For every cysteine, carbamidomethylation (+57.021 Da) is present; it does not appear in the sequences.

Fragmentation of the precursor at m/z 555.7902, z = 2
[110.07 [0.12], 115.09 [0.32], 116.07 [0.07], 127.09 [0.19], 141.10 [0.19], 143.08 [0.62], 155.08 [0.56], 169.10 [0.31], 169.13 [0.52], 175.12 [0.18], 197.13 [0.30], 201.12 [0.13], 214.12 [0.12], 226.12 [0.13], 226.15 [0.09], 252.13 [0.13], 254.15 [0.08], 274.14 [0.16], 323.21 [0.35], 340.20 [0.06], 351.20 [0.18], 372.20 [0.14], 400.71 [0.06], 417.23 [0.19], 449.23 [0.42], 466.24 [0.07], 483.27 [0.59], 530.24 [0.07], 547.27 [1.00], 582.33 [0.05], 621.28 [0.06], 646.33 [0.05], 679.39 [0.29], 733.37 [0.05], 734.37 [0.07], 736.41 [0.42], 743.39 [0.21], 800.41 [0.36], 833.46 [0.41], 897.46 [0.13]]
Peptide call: AAAPGPVPQM[Oxidation]R (confidence 99%)
Modified residues: oxidation on M10; Cleavages seen: 7 of 10; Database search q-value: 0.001; Observed mass: 1109.566 Da; Peptide ends: one end was not made by the enzyme; Order not fixed by the main ion series: P8-M10
Peak annotations: a2 115.09; b2 143.08; y1 175.12; b3 214.12; int(APG) 226.12; int(PGP) 252.13; int(GPV) 254.15; y6-CH4SO 2+ 340.20; int(PGPV) 351.20; y6 2+ 372.20; y7 2+ 400.71; y8-CH4SO 2+ 417.23; y8 2+ 449.23; y4-CH4SO 483.27; y4-NH3 530.24; y4 547.27; y5-CH4SO 582.33; y5 646.33; y6-CH4SO 679.39; y7-CH4SO 736.41; y6 743.39; y7 800.41; y8-CH4SO 833.46; y8 897.46

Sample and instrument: Species sampled: Synechococcus elongatus PCC 7942 = FACHB-805. The sample: strain: PCC 7942; material: isolated thylakoid membranes; genotype: wild type; medium: BG11; treatment: growth light (40 µmol photons m-2 s-1); time: 14 days. Protease: trypsin. The mass spectrometer was Q Exactive.